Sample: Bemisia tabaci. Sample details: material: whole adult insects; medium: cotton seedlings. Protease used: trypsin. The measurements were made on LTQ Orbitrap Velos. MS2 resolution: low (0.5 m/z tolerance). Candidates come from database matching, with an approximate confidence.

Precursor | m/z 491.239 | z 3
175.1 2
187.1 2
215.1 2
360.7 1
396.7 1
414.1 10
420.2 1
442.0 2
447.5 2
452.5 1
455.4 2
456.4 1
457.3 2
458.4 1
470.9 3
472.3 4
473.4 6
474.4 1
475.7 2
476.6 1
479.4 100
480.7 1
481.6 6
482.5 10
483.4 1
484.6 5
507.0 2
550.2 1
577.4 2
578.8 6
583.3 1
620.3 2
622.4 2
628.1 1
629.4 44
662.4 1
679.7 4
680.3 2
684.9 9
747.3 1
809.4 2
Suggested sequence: LTTGSADDKSYSAR [99%]
Modified residues: none | Calculated monoisotopic mass: 1470.6951 Da | Matched intensity: 27% | Cleavages seen: 3 of 13 | Observed mass: 1470.695 Da
Peak labels:
y11++ 578.8
y12++ 629.4
y13++ 679.7
b2 215.1
y7-NH3 809.4
y7++ or y12-H2O+++ 414.1